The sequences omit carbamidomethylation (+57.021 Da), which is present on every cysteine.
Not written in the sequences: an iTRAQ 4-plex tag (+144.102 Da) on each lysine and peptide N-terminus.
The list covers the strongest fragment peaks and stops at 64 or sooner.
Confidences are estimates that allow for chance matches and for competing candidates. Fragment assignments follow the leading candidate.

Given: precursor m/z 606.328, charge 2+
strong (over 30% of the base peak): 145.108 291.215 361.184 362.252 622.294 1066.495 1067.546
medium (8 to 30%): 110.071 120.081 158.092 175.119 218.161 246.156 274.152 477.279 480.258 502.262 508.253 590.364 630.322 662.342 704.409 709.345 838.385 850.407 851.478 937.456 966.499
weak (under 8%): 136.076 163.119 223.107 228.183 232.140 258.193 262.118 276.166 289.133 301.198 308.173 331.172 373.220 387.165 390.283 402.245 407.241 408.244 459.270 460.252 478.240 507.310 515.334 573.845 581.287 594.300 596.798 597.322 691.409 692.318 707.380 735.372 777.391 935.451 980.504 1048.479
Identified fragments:
  362.25 y2
  291.22 y1
  145.11 intact tag
  361.18 b2
  622.29 b4
  477.28 y3
  246.16 b1
  850.41 b6
  218.16 a1
  851.48 y6
  704.41 y5
  590.36 y4
  508.25 b3
  966.50 y7
  480.26 a3
  120.08 F immonium
  707.38 a5
  735.37 b5
  459.27 y3-H2O
  594.30 a4
  460.25 y3-NH3
  597.32 p-H2O++
  262.12 internal-FN
Peptide call: TDFNIDAK
Chance of being right: 0.99
Calculated monoisotopic mass: 1210.6437 Da
Share of listed intensity explained: 54%
Bond coverage: 7 of 7
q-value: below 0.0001
Source protein: Cilia- and flagella-associated protein 44 (Cfap44, E9Q5M6)
Residues: 964-971
Organism: Mus musculus
Observed mass: 1210.641 Da

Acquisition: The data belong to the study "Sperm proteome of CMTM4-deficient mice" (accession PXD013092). Sample source (organism): Mus musculus. Experimental condition: material: sperm; itraq mix: Cmtm4 knockout and wild type. Digestion enzyme: trypsin. The mass spectrometer was Q Exactive.